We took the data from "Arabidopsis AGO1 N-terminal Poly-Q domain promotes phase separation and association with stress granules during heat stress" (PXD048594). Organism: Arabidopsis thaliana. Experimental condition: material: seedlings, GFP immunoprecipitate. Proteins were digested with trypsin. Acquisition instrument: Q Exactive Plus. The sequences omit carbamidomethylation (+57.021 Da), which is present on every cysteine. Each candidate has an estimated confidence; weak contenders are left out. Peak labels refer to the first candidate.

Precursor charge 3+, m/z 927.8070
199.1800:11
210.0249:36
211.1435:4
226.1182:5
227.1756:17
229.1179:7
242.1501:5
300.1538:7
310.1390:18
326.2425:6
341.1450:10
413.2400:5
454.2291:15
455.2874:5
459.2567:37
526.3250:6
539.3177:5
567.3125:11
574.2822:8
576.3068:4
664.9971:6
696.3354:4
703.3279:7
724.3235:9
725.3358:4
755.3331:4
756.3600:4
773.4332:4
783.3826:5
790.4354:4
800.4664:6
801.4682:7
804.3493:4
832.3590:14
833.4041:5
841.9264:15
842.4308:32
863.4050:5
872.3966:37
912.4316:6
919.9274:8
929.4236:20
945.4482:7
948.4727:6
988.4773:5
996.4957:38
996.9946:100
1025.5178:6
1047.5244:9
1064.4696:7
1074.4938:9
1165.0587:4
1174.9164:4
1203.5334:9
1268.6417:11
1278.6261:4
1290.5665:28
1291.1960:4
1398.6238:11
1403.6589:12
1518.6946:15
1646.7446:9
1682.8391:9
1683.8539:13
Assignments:
y7: 800.4664
y11: 1268.6417
y15: 1682.8391
y15^2+: 841.9264
y18^2+ +PPD: 996.4957
b2 +LI: 227.1756
b3 +V: 326.2425
b4 +E: 455.2874
b5 +A: 526.3250
b7 +YT: 790.4354
y15-17^2+: 833.4041
a2: 199.1800
y15 isotope: 1683.8539
Best candidate: LIVEAYTPPDPGPYPQDQPKQNSVK
Confidence: 90%
Alternatives: none found
Modifications: none | Formula: C126H193N31O40 | Calculated monoisotopic mass: 2780.4021 Da | Mass error: -1.1 ppm | Share of listed intensity explained: 19% | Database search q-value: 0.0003 | Observed mass: 2780.399 Da | Order taken from the database: Y6-T7, P8-D10, P11-Y14, P15-Q18, P19-K25